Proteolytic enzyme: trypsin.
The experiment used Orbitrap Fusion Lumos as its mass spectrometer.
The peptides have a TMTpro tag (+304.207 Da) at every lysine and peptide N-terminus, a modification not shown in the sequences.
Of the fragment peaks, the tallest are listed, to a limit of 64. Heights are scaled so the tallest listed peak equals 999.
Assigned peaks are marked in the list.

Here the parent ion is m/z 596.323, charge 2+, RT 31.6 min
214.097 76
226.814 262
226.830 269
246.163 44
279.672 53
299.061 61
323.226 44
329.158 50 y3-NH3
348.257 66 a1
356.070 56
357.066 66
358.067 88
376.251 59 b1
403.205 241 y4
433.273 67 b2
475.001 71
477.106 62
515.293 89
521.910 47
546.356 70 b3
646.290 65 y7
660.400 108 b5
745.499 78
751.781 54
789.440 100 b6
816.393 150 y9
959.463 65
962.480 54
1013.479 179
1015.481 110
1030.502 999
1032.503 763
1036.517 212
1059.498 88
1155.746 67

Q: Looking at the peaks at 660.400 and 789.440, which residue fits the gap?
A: The residue mass of glutamate (E) is 129.043, which matches the gap of 129.040.

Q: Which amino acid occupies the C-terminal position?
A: R, arginine.

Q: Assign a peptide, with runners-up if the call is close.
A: AGLGGEGNGR
Confidence: 99%

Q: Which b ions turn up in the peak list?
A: b1, b2, b3, b5 and b6.

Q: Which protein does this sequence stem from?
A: TonB C-terminal domain-containing protein (Bd3768, Q6MGZ7), residues 332 to 341.

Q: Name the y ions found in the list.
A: y4, y7 and y9.

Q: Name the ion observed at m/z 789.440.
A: The ion b6 gives the peak at m/z 789.440; it corresponds to the first 6 residues (AGLGGE), charge 1+.